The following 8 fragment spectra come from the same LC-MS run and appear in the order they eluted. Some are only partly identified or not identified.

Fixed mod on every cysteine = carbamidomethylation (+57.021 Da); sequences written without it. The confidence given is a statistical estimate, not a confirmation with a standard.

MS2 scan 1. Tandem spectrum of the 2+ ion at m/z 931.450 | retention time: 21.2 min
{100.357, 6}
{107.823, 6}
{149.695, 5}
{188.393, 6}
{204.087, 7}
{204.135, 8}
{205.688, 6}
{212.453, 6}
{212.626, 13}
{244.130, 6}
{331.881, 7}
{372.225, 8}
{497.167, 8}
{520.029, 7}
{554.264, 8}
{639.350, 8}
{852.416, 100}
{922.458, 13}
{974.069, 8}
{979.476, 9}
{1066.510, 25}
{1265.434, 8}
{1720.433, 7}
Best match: TGP[Oxidation]P[Oxidation]GPSGISGP[Oxidation]P[Oxidation]GPP[Oxidation]GPAGK
Confidence: 0.15
Could also be: TGPP[Oxidation]GP[Oxidation]SGISGP[Oxidation]P[Oxidation]GPP[Oxidation]GPAGK [0.15]
The doubt is over which residue is modified.
Precursor neutral mass: 1860.885 Da
Peaks accounted for for the leading candidate:
{100.357, 6} "n/a"
{107.823, 6} "n/a"
{149.695, 5} "n/a"
{188.393, 6} "n/a"
{204.087, 7} "n/a"
{204.135, 8} "y2"
{205.688, 6} "n/a"
{212.453, 6} "n/a"
{212.626, 13} "n/a"
{244.130, 6} "a3"
{331.881, 7} "n/a"
{372.225, 8} "y4"
{497.167, 8} "n/a"
{520.029, 7} "n/a"
{554.264, 8} "n/a"
{639.350, 8} "y7"
{852.416, 100} "y19 2+"
{922.458, 13} "y10"
{974.069, 8} "n/a"
{979.476, 9} "y11"
{1066.510, 25} "y12"
{1265.434, 8} "n/a"
{1720.433, 7} "n/a"

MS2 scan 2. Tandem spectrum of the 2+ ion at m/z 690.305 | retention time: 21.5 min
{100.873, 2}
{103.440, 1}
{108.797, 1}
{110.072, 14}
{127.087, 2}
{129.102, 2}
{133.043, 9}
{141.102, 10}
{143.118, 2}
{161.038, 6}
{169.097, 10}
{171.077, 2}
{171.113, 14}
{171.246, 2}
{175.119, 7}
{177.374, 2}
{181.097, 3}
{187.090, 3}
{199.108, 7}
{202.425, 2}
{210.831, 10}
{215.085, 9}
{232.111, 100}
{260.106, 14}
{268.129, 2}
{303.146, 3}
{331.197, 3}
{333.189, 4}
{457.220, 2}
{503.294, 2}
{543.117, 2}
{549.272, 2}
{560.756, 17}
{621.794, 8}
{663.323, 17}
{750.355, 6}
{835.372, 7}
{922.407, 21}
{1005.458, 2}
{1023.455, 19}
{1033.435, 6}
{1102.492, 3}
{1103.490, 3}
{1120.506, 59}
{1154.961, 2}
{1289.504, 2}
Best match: CVPTSGDCGLGTR
Confidence: 0.99
Could also be: none in contention
Calculated monoisotopic mass: 1378.5969 Da
Matched intensity: 73%
Bond coverage: 8 of 12
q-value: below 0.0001
Taxon: Homo sapiens
Precursor neutral mass: 1378.595 Da
Peptide ends: one end was not made by the enzyme
Peaks accounted for:
{100.873, 2} "n/a"
{103.440, 1} "n/a"
{108.797, 1} "n/a"
{110.072, 14} "n/a"
{127.087, 2} "n/a"
{129.102, 2} "n/a"
{133.043, 9} "a1"
{141.102, 10} "n/a"
{143.118, 2} "internal GL-CO"
{161.038, 6} "n/a"
{169.097, 10} "n/a"
{171.077, 2} "n/a"
{171.113, 14} "internal GL"
{171.246, 2} "n/a"
{175.119, 7} "y1"
{177.374, 2} "n/a"
{181.097, 3} "internal PT-H2O"
{187.090, 3} "n/a"
{199.108, 7} "internal PT"
{202.425, 2} "n/a"
{210.831, 10} "n/a"
{215.085, 9} "n/a"
{232.111, 100} "a2"
{260.106, 14} "b2"
{268.129, 2} "n/a"
{303.146, 3} "n/a"
{331.197, 3} "n/a"
{333.189, 4} "y3"
{457.220, 2} "n/a"
{503.294, 2} "y5"
{543.117, 2} "n/a"
{549.272, 2} "n/a"
{560.756, 17} "y11 2+"
{621.794, 8} "n/a"
{663.323, 17} "y6"
{750.355, 6} "n/a"
{835.372, 7} "y8"
{922.407, 21} "y9"
{1005.458, 2} "n/a"
{1023.455, 19} "y10"
{1033.435, 6} "n/a"
{1102.492, 3} "y11-H2O"
{1103.490, 3} "y11-NH3"
{1120.506, 59} "y11"
{1154.961, 2} "n/a"
{1289.504, 2} "n/a"

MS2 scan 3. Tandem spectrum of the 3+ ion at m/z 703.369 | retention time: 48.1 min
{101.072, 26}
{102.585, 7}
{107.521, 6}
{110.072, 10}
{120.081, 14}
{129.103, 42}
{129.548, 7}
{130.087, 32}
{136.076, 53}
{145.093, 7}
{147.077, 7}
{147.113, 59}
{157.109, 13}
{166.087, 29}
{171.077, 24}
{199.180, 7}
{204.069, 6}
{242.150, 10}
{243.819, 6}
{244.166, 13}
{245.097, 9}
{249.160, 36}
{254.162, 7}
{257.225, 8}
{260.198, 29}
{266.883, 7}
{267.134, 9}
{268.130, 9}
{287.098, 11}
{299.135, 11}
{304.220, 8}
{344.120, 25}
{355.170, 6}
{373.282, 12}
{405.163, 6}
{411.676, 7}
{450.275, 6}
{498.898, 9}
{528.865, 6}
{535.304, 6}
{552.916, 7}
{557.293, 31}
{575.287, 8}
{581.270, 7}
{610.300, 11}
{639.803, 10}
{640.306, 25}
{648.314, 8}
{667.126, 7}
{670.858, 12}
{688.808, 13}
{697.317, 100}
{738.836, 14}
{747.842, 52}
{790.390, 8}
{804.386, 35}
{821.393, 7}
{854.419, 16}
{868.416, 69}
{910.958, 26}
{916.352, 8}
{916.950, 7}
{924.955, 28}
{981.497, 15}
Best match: RPPGRPGGGGEMEN[Deamidated]TLQLIK
Confidence: 0.90
Could also be: none in contention
Calculated monoisotopic mass: 2107.0844 Da
Matched intensity: 50%
Bond coverage: 9 of 19
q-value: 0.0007
Taxon: Homo sapiens
Precursor neutral mass: 2107.085 Da
Peaks accounted for:
{101.072, 26} "imm(Q)"
{102.585, 7} "n/a"
{107.521, 6} "n/a"
{110.072, 10} "n/a"
{120.081, 14} "n/a"
{129.103, 42} "y1-H2O"
{129.548, 7} "n/a"
{130.087, 32} "y1-NH3"
{136.076, 53} "n/a"
{145.093, 7} "n/a"
{147.077, 7} "n/a"
{147.113, 59} "y1"
{157.109, 13} "n/a"
{166.087, 29} "n/a"
{171.077, 24} "n/a"
{199.180, 7} "n/a"
{204.069, 6} "n/a"
{242.150, 10} "internal LQ"
{243.819, 6} "n/a"
{244.166, 13} "n/a"
{245.097, 9} "n/a"
{249.160, 36} "n/a"
{254.162, 7} "b2"
{257.225, 8} "n/a"
{260.198, 29} "y2"
{266.883, 7} "n/a"
{267.134, 9} "n/a"
{268.130, 9} "n/a"
{287.098, 11} "n/a"
{299.135, 11} "n/a"
{304.220, 8} "n/a"
{344.120, 25} "n/a"
{355.170, 6} "n/a"
{373.282, 12} "y3"
{405.163, 6} "n/a"
{411.676, 7} "n/a"
{450.275, 6} "n/a"
{498.898, 9} "n/a"
{528.865, 6} "n/a"
{535.304, 6} "n/a"
{552.916, 7} "n/a"
{557.293, 31} "n/a"
{575.287, 8} "b12 2+"
{581.270, 7} "n/a"
{610.300, 11} "n/a"
{639.803, 10} "b13 2+"
{640.306, 25} "n/a"
{648.314, 8} "n/a"
{667.126, 7} "n/a"
{670.858, 12} "n/a"
{688.808, 13} "b14-NH3 2+"
{697.317, 100} "b14 2+"
{738.836, 14} "b15-H2O 2+"
{747.842, 52} "b15 2+"
{790.390, 8} "n/a"
{804.386, 35} "b16 2+"
{821.393, 7} "n/a"
{854.419, 16} "n/a"
{868.416, 69} "b17 2+"
{910.958, 26} "n/a"
{916.352, 8} "n/a"
{916.950, 7} "n/a"
{924.955, 28} "b18 2+"
{981.497, 15} "b19 2+"

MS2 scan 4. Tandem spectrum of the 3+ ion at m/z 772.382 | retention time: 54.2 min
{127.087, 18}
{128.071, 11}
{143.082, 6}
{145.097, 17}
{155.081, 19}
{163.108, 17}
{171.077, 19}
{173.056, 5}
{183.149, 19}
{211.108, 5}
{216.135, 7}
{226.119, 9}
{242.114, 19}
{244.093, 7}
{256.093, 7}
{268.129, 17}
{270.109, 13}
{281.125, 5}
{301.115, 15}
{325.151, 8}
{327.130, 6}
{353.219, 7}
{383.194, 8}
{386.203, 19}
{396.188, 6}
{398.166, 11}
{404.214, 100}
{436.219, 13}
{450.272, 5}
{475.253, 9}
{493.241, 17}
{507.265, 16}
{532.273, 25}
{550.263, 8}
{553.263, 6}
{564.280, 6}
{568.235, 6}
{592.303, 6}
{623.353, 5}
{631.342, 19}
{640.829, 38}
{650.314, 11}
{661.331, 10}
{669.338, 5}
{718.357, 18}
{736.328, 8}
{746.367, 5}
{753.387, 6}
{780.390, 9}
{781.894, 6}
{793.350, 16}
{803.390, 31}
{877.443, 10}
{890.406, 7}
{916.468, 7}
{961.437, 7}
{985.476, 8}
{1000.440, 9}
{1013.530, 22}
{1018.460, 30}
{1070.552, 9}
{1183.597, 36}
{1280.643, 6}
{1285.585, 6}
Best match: GPP[Oxidation]GP[Oxidation]P[Oxidation]GPP[Oxidation]GEQGLPGLEGREGAK
Confidence: 0.15
Could also be: GPP[Oxidation]GPP[Oxidation]GP[Oxidation]P[Oxidation]GEQGLPGLEGREGAK [0.15]
The doubt is over which residue is modified.
Precursor neutral mass: 2314.124 Da
Peaks accounted for for the leading candidate:
{127.087, 18} "a2"
{128.071, 11} "n/a"
{143.082, 6} "n/a"
{145.097, 17} "n/a"
{155.081, 19} "b2"
{163.108, 17} "n/a"
{171.077, 19} "n/a"
{173.056, 5} "n/a"
{183.149, 19} "n/a"
{211.108, 5} "n/a"
{216.135, 7} "n/a"
{226.119, 9} "n/a"
{242.114, 19} "n/a"
{244.093, 7} "n/a"
{256.093, 7} "n/a"
{268.129, 17} "b3"
{270.109, 13} "n/a"
{281.125, 5} "n/a"
{301.115, 15} "n/a"
{325.151, 8} "b4"
{327.130, 6} "n/a"
{353.219, 7} "n/a"
{383.194, 8} "n/a"
{386.203, 19} "y4-H2O"
{396.188, 6} "n/a"
{398.166, 11} "n/a"
{404.214, 100} "y4"
{436.219, 13} "n/a"
{450.272, 5} "n/a"
{475.253, 9} "n/a"
{493.241, 17} "n/a"
{507.265, 16} "y10 2+"
{532.273, 25} "n/a"
{550.263, 8} "n/a"
{553.263, 6} "n/a"
{564.280, 6} "n/a"
{568.235, 6} "n/a"
{592.303, 6} "n/a"
{623.353, 5} "n/a"
{631.342, 19} "n/a"
{640.829, 38} "n/a"
{650.314, 11} "n/a"
{661.331, 10} "n/a"
{669.338, 5} "n/a"
{718.357, 18} "n/a"
{736.328, 8} "n/a"
{746.367, 5} "y7"
{753.387, 6} "n/a"
{780.390, 9} "n/a"
{781.894, 6} "n/a"
{793.350, 16} "n/a"
{803.390, 31} "n/a"
{877.443, 10} "n/a"
{890.406, 7} "n/a"
{916.468, 7} "y9"
{961.437, 7} "n/a"
{985.476, 8} "n/a"
{1000.440, 9} "n/a"
{1013.530, 22} "y10"
{1018.460, 30} "n/a"
{1070.552, 9} "n/a"
{1183.597, 36} "n/a"
{1280.643, 6} "n/a"
{1285.585, 6} "b14-NH3"

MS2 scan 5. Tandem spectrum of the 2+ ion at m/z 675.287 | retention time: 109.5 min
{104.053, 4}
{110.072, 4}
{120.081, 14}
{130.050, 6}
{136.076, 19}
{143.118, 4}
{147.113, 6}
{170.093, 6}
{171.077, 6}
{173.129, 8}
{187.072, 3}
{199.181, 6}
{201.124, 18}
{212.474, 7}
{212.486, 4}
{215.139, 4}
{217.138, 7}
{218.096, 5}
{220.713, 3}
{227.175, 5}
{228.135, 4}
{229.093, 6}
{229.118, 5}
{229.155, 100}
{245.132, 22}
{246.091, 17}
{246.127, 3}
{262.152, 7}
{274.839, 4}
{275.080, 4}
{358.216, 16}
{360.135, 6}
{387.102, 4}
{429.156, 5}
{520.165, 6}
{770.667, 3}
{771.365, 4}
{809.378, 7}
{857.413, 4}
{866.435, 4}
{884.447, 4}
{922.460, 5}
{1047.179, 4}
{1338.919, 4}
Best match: NMNCIEMGGNPL
Confidence: 0.65
Could also be: none in contention
Precursor neutral mass: 1348.559 Da
Peaks accounted for:
{104.053, 4} "imm(M)"
{110.072, 4} "n/a"
{120.081, 14} "n/a"
{130.050, 6} "n/a"
{136.076, 19} "n/a"
{143.118, 4} "n/a"
{147.113, 6} "n/a"
{170.093, 6} "n/a"
{171.077, 6} "n/a"
{173.129, 8} "n/a"
{187.072, 3} "n/a"
{199.181, 6} "n/a"
{201.124, 18} "n/a"
{212.474, 7} "n/a"
{212.486, 4} "n/a"
{215.139, 4} "n/a"
{217.138, 7} "n/a"
{218.096, 5} "a2"
{220.713, 3} "n/a"
{227.175, 5} "n/a"
{228.135, 4} "n/a"
{229.093, 6} "internal GGN"
{229.118, 5} "n/a"
{229.155, 100} "y2"
{245.132, 22} "n/a"
{246.091, 17} "b2"
{246.127, 3} "n/a"
{262.152, 7} "n/a"
{274.839, 4} "n/a"
{275.080, 4} "n/a"
{358.216, 16} "n/a"
{360.135, 6} "b3"
{387.102, 4} "n/a"
{429.156, 5} "n/a"
{520.165, 6} "b4"
{770.667, 3} "n/a"
{771.365, 4} "n/a"
{809.378, 7} "n/a"
{857.413, 4} "n/a"
{866.435, 4} "n/a"
{884.447, 4} "n/a"
{922.460, 5} "n/a"
{1047.179, 4} "n/a"
{1338.919, 4} "n/a"

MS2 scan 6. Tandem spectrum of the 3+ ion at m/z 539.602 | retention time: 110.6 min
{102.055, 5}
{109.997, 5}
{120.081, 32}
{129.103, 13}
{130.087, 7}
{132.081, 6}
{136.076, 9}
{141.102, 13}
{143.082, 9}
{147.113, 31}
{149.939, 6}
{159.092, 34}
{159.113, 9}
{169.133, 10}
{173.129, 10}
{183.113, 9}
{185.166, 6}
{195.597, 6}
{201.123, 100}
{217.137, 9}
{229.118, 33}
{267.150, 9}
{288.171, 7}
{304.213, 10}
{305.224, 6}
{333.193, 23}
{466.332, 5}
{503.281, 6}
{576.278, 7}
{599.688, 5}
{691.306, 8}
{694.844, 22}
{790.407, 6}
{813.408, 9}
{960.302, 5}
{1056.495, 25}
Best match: DLAIRDELDGGEWK
Confidence: 0.90
Could also be: none in contention
Calculated monoisotopic mass: 1615.7842 Da
Matched intensity: 57%
Bond coverage: 6 of 13
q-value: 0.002
Taxon: Homo sapiens
Precursor neutral mass: 1615.784 Da
Peptide ends: one end was not made by the enzyme
Peaks accounted for:
{102.055, 5} "imm(E)"
{109.997, 5} "n/a"
{120.081, 32} "n/a"
{129.103, 13} "y1-H2O"
{130.087, 7} "y1-NH3"
{132.081, 6} "n/a"
{136.076, 9} "n/a"
{141.102, 13} "n/a"
{143.082, 9} "n/a"
{147.113, 31} "y1"
{149.939, 6} "n/a"
{159.092, 34} "imm(W)"
{159.113, 9} "n/a"
{169.133, 10} "n/a"
{173.129, 10} "n/a"
{183.113, 9} "n/a"
{185.166, 6} "n/a"
{195.597, 6} "n/a"
{201.123, 100} "a2"
{217.137, 9} "n/a"
{229.118, 33} "b2"
{267.150, 9} "n/a"
{288.171, 7} "n/a"
{304.213, 10} "n/a"
{305.224, 6} "n/a"
{333.193, 23} "y2"
{466.332, 5} "n/a"
{503.281, 6} "n/a"
{576.278, 7} "y5"
{599.688, 5} "n/a"
{691.306, 8} "y6"
{694.844, 22} "y12 2+"
{790.407, 6} "n/a"
{813.408, 9} "b7"
{960.302, 5} "n/a"
{1056.495, 25} "n/a"

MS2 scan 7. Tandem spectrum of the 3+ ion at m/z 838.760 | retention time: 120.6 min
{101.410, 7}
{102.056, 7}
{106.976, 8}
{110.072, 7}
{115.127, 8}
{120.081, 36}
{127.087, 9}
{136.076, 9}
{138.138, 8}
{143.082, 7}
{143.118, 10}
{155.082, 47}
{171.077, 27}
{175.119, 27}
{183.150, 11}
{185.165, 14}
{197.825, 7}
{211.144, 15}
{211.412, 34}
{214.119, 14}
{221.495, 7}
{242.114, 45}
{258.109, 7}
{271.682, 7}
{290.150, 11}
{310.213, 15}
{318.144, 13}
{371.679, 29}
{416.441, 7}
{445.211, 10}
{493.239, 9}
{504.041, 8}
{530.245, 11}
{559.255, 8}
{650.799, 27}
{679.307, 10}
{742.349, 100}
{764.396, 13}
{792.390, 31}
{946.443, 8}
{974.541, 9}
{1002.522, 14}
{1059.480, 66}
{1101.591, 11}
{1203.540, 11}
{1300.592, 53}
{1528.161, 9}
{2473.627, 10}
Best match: IVPLP[Oxidation]GPPGAEGLPGSP[Oxidation]GFP[Oxidation]GPQGDR
Confidence: 0.15
Could also be: IVPLPGPP[Oxidation]GAEGLPGSP[Oxidation]GFP[Oxidation]GPQGDR [0.15]
The doubt is over which residue is modified.
Precursor neutral mass: 2513.258 Da
Peaks accounted for for the leading candidate:
{101.410, 7} "n/a"
{102.056, 7} "imm(E)"
{106.976, 8} "n/a"
{110.072, 7} "n/a"
{115.127, 8} "n/a"
{120.081, 36} "imm(F)"
{127.087, 9} "internal GP-CO"
{136.076, 9} "n/a"
{138.138, 8} "n/a"
{143.082, 7} "internal P[Oxidation]G-CO"
{143.118, 10} "n/a"
{155.082, 47} "internal GP"
{171.077, 27} "internal P[Oxidation]G"
{175.119, 27} "y1"
{183.150, 11} "internal PL-CO"
{185.165, 14} "a2"
{197.825, 7} "n/a"
{211.144, 15} "internal PL"
{211.412, 34} "n/a"
{214.119, 14} "n/a"
{221.495, 7} "n/a"
{242.114, 45} "internal PGS"
{258.109, 7} "internal GAE"
{271.682, 7} "n/a"
{290.150, 11} "n/a"
{310.213, 15} "b3"
{318.144, 13} "internal P[Oxidation]GF"
{371.679, 29} "y7 2+"
{416.441, 7} "n/a"
{445.211, 10} "y8 2+"
{493.239, 9} "internal P[Oxidation]GPPGA"
{504.041, 8} "n/a"
{530.245, 11} "y10 2+"
{559.255, 8} "internal PGSP[Oxidation]GF"
{650.799, 27} "y13 2+"
{679.307, 10} "n/a"
{742.349, 100} "y7"
{764.396, 13} "n/a"
{792.390, 31} "n/a"
{946.443, 8} "y9"
{974.541, 9} "n/a"
{1002.522, 14} "n/a"
{1059.480, 66} "y10"
{1101.591, 11} "b12"
{1203.540, 11} "y12"
{1300.592, 53} "y13"
{1528.161, 9} "n/a"
{2473.627, 10} "n/a"

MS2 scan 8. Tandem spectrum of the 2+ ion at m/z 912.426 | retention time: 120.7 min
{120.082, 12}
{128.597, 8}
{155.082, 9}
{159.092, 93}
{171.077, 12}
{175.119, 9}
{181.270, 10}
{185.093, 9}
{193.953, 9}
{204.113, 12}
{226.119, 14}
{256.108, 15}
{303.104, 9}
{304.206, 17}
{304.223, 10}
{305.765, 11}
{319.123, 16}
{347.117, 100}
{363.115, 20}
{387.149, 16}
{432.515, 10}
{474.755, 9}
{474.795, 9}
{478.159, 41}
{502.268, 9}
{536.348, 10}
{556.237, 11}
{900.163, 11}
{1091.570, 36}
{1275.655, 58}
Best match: WCMAPSPSNGAELLYK
Confidence: 0.85
Could also be: none in contention
Calculated monoisotopic mass: 1822.8382 Da
Matched intensity: 64%
Bond coverage: 5 of 15
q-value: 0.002
Taxon: Homo sapiens
Precursor neutral mass: 1822.837 Da
Peptide ends: one end was not made by the enzyme
Peaks accounted for:
{120.082, 12} "n/a"
{128.597, 8} "n/a"
{155.082, 9} "n/a"
{159.092, 93} "imm(W)"
{171.077, 12} "n/a"
{175.119, 9} "n/a"
{181.270, 10} "n/a"
{185.093, 9} "internal PS"
{193.953, 9} "n/a"
{204.113, 12} "n/a"
{226.119, 14} "n/a"
{256.108, 15} "n/a"
{303.104, 9} "n/a"
{304.206, 17} "n/a"
{304.223, 10} "n/a"
{305.765, 11} "n/a"
{319.123, 16} "a2"
{347.117, 100} "b2"
{363.115, 20} "internal CMA"
{387.149, 16} "n/a"
{432.515, 10} "n/a"
{474.755, 9} "n/a"
{474.795, 9} "n/a"
{478.159, 41} "b3"
{502.268, 9} "n/a"
{536.348, 10} "y4"
{556.237, 11} "internal PSNGAE"
{900.163, 11} "n/a"
{1091.570, 36} "y10"
{1275.655, 58} "y12"

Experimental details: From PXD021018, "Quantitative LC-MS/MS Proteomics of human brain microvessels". The sample was prepared from Homo sapiens. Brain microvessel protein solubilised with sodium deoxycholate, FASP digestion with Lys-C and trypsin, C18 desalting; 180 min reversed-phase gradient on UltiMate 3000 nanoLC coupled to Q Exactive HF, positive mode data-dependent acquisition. The sample: material: brain microvessels; extract: tryptic peptides (FASP). Cleavage enzyme: trypsin. For these measurements the instrument was Q Exactive HF and fragmentation was done by HCD.